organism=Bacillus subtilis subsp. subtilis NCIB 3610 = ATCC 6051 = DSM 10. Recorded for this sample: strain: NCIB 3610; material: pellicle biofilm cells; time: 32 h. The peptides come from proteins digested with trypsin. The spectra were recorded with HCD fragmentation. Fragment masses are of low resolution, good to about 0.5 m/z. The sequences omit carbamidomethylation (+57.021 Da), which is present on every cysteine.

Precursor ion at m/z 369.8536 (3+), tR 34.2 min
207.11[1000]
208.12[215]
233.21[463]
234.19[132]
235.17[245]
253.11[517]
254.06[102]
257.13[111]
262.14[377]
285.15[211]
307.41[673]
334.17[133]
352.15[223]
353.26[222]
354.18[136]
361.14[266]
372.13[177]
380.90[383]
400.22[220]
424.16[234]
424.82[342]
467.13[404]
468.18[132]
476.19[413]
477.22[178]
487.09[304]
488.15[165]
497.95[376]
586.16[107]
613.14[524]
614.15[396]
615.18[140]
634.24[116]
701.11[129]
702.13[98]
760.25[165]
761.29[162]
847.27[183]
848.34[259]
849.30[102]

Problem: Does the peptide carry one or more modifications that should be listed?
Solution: No, none to report.

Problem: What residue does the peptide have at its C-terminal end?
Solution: The residue is lysine (K).

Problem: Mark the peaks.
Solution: [(262.14, "y2 +DK"), (361.14, "y3 +V"), (476.19, "y4 +D"), (613.14, "y5 +H"), (307.41, "y5++"), (760.25, "y6 +F"), (380.90, "y6++"), (847.27, "y7 +S"), (497.95, "y8++ +F"), (233.21, "a2"), (424.16, "y7++ or b7++"), (477.22, "y4 isotope")]

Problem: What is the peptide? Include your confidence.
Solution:
1. LFSFHDVDK (99%)

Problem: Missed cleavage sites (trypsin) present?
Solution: Missed cleavages: none.

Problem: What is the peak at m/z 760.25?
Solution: The signal at m/z 760.25 is annotated y6: the last 6 residues (FHDVDK), charge 1+.

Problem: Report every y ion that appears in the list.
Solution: y2, y3, y4, y5, y6, y7 and y8.